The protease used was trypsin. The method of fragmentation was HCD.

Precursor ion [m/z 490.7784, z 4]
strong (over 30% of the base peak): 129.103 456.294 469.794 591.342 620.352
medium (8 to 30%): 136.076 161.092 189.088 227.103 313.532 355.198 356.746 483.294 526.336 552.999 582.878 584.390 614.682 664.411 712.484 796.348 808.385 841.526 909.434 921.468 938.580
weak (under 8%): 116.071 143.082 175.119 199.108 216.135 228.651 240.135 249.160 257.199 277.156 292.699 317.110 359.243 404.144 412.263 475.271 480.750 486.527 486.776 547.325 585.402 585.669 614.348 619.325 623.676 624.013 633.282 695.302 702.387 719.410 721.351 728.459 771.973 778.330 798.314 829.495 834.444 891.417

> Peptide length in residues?
17 residues in total.

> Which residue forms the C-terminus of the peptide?
R (arginine).

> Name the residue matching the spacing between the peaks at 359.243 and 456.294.
The separation is 97.051, consistent with proline (P) at residue mass 97.053.

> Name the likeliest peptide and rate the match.
TSDNSKYLLPEKKPLAR (0.99)

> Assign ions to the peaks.
y1 at 175.119, y3 at 359.243, y4 at 456.294, y4^2 at 228.651, y5 at 584.390, y5^2 at 292.699, y6 at 712.484, y6^2 at 356.746, y7 at 841.526, y8 at 938.580, y8^2 at 469.794, y8^3 at 313.532, y9^2 at 526.336, y10^2 at 582.878, y11^2 at 664.411, y12^2 at 728.459, y13^2 at 771.973, y14^3 at 552.999, y15^3 at 591.342, y16^3 at 620.352, b2 at 189.088, b6 at 633.282, b7 at 796.348, b8 at 909.434, y7-H2O^2 at 412.263, b8-H2O at 891.417, a2 at 161.092, precursor-NH3^4 at 486.527, internal-PE-CO at 199.108, internal-SK at 216.135, internal-PE at 227.103, internal-YL-CO at 249.160, internal-KK at 257.199, internal-YL at 277.156, internal-SDN at 317.110, internal-PEK at 355.198, internal-SDNS at 404.144, internal-PEKK at 483.294, Y immonium at 136.076, precursor-NH3^4+i at 486.776

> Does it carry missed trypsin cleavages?
Uncut after K6 and K12; total 2.